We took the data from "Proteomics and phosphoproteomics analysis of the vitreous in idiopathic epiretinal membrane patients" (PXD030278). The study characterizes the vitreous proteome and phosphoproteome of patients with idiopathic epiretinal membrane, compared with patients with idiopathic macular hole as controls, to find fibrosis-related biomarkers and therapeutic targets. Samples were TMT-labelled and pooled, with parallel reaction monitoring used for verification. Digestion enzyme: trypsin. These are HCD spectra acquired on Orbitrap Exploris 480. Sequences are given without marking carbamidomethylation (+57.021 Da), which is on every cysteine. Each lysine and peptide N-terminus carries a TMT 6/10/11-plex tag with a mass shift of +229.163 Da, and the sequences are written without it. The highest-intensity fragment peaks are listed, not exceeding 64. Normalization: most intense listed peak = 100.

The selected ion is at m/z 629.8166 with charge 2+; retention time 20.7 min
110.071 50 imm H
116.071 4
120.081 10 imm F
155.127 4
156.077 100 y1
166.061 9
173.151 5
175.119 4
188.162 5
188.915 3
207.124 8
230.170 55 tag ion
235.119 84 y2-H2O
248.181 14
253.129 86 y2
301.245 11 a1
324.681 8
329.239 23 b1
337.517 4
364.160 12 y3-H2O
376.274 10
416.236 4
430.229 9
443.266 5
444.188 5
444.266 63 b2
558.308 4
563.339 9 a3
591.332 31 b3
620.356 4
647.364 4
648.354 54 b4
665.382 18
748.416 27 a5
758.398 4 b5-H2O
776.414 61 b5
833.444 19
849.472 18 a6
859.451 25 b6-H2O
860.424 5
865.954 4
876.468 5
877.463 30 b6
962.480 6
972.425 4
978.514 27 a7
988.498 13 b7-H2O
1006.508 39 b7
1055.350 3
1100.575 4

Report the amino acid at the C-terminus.
It is histidine (H).

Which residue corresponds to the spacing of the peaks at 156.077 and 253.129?
The gap is 97.052, which matches proline (P), residue mass 97.053.

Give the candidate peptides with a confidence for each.
  VDFGQTEPH - almost certain

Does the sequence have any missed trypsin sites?
None were missed.

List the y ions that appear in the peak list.
y1 and y2.

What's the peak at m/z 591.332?
m/z 591.332 = b3; the first 3 residues (VDF), charge 1+.